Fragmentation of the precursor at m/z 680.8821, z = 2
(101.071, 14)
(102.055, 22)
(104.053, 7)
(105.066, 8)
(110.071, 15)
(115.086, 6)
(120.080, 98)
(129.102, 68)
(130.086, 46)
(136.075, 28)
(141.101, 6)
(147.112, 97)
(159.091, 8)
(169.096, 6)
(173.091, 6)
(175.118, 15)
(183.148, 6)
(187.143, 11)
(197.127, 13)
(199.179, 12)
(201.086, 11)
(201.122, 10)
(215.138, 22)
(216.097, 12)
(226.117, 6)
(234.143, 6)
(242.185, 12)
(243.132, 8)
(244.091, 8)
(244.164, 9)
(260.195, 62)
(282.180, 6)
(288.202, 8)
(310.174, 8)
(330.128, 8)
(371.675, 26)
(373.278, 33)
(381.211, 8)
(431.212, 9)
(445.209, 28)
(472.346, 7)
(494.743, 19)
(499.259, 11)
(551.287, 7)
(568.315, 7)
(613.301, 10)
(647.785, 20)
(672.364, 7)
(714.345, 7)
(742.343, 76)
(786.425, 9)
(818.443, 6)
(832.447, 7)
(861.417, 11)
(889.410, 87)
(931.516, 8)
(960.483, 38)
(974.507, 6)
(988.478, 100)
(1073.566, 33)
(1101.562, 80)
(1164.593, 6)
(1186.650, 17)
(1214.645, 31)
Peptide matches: {"RAAAENEFVLLK": "99%"}
Modifications: none; Formula: C61H101N17O18; Error: -1.0 ppm
Annotated peaks:
| m/z | ion |
|---|---|
| 147.112 | y1 |
| 260.195 | y2 |
| 373.278 | y3 |
| 472.346 | y4 |
| 499.259 | b5 |
| 613.301 | b6 |
| 742.343 | b7 |
| 371.675 | b7 2+ |
| 889.410 | b8 |
| 445.209 | b8 2+ |
| 988.478 | b9 |
| 494.743 | b9 2+ |
| 1101.562 | b10 |
| 551.287 | b10 2+ |
| 1214.645 | b11 |
| 129.102 | y1-H2O |
| 130.086 | y1-NH3 |
| 242.185 | y2-H2O |
| 974.507 | y8-NH3 |
| 1186.650 | y11-H2O |
| 714.345 | a7 |
| 861.417 | a8 |
| 960.483 | a9 |
| 1073.566 | a10 |
| 672.364 | precursor-NH3 2+ |
| 173.091 | internal-AE-CO |
| 201.086 | internal-AE |
| 216.097 | internal-EN-CO |
| 244.091 | internal-EN |
| 102.055 | E immonium |
| 120.080 | F immonium |

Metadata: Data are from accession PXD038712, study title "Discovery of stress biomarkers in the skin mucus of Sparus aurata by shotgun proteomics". Organism of origin: Sparus aurata. The sample: material: skin mucus; treatment: hypoxia. The digesting enzyme was trypsin. Recorded on Q Exactive.